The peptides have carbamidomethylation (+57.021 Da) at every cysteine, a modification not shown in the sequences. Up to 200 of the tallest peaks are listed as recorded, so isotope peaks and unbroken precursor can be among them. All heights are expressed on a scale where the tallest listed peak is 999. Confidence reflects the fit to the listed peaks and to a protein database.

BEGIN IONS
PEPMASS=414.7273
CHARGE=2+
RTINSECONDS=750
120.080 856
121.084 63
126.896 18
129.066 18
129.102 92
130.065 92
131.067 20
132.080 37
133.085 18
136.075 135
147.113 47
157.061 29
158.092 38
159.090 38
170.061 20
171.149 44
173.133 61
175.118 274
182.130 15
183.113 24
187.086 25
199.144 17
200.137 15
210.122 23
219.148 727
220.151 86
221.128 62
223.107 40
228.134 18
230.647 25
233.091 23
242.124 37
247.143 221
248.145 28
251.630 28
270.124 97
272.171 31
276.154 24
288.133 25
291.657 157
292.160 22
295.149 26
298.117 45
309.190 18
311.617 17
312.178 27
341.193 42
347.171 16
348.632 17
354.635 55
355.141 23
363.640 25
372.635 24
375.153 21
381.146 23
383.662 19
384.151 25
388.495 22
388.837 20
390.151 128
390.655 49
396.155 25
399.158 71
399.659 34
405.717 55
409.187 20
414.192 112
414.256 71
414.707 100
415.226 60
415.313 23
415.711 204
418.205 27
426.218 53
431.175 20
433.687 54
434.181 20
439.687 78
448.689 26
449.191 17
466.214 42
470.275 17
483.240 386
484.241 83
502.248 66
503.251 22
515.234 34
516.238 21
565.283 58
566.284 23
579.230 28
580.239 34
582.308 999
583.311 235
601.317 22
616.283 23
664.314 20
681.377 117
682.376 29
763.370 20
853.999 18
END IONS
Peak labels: 175.118 (y1 +R); 312.178 (y2 +H); 426.218 (y3 +N); 483.240 (y4 +G); 242.124 (y4++); 582.308 (y5 +V); 291.657 (y5++); 681.377 (y6 +V); 341.193 (y6++); 247.143 (b2 +FV); 158.092 (y1-NH3); 295.149 (y2-NH3); 466.214 (y4-NH3); 565.283 (y5-NH3); 219.148 (a2); 405.717 (p-H2O++); 171.149 (internal-VV-CO); 199.144 (internal-VV); 120.080 (imm F); 121.084 (imm F M+1); 220.151 (a2 M+1); 248.145 (b2 M+1); 292.160 (y5++ M+1); 484.241 (y4 M+1); 566.284 (y5-NH3 M+1); 583.311 (y5 M+1); 682.376 (y6 M+1)
Possible identities: {"FVVGNHR": "99%"}
Precursor mass error: -0.2 ppm
Explained intensity: 62%
Bond coverage: 6 of 6
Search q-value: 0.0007

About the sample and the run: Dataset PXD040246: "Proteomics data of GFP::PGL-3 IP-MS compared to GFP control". Sample from Caenorhabditis elegans. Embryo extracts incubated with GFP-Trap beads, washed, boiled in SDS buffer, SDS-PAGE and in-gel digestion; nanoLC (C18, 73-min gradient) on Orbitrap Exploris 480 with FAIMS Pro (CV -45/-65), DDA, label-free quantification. Experimental condition: material: embryos; treatment: heat stress (26 °C); extract: GFP-Trap immunoprecipitation. The peptides result from digestion with trypsin. Spectra from Orbitrap Exploris 480, fragmentation method HCD.